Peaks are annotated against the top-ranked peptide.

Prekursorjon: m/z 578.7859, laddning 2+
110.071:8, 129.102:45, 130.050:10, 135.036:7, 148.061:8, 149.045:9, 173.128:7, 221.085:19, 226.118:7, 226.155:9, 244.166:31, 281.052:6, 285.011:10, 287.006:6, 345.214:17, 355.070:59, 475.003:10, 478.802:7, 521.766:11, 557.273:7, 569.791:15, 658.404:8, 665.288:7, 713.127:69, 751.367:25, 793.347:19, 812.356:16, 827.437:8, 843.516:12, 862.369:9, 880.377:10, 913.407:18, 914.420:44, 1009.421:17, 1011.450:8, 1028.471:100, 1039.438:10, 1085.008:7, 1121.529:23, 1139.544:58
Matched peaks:
- 244.17: y_2 +PK
- 345.21: y_3 +T
- 751.37: y_6 +YQD
- 914.42: y_7 +Y
- 1028.47: y_8 +N
- 812.36: b_6
- 913.41: b_7 +T
- 129.10: y_1-H2O
- 226.16: y_2-H2O
- 1011.45: y_8-NH3
- 226.12: b_2-NH3
Best match: KNYYQDTPK (99%)
Formula: C52H77N13O17 | Calculated monoisotopic mass: 1155.5560 Da | Error: +1.0 ppm | Share of listed intensity explained: 41% | Bond coverage: 5 of 8 | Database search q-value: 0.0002 | Protein: Nucleolar protein 16 (NOP16, Q9Y3C1) | Location: 138-146 | Neutral mass: 1155.557 Da

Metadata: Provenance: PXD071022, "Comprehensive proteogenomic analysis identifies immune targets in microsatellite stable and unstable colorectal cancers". Derived from Homo sapiens. Conditions of this sample: material: primary tumor tissue (colon); clinical group: colorectal adenocarcinoma; extract: HLA class I peptides (W6/32 immunoprecipitation). Undigested sample; no protease applied. Data acquired on Orbitrap Ascend.